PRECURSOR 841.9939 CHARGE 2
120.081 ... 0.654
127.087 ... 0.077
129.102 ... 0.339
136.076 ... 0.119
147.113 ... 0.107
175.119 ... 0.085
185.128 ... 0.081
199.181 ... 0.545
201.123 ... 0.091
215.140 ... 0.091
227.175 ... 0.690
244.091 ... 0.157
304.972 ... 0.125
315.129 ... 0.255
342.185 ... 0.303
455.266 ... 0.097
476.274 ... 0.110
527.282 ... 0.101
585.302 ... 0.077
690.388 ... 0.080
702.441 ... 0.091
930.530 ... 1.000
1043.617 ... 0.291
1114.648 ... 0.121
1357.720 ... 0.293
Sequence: LLVDQALPMLIESLK
Estimated probability: 0.99
Modified residues: none
Mass error: +2.6 ppm
Explained intensity: 76%
Bonds covered: 8 of 14
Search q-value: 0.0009
Organism: Dreissena polymorpha
Observed mass: 1681.973 Da
Stretches of unproven order: D4-Q5, P8-M9, E12-L14
Fragment ions:
* 147.113 = y1
* 476.274 = y4
* 702.441 = y6
* 930.530 = y8
* 1043.617 = y9
* 1114.648 = y10
* 1357.720 = y12
* 227.175 = b2
* 129.102 = y1-H2O
* 199.181 = a2
* 185.128 = internal-AL
* 201.123 = internal-SL
* 244.091 = internal-DQ
* 315.129 = internal-DQA
* 342.185 = internal-LPM
* 455.266 = internal-LPML

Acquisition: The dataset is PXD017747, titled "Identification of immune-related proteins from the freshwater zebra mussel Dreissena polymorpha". The sample comes from Dreissena polymorpha. The protease used was trypsin. Spectra from Q Exactive HF.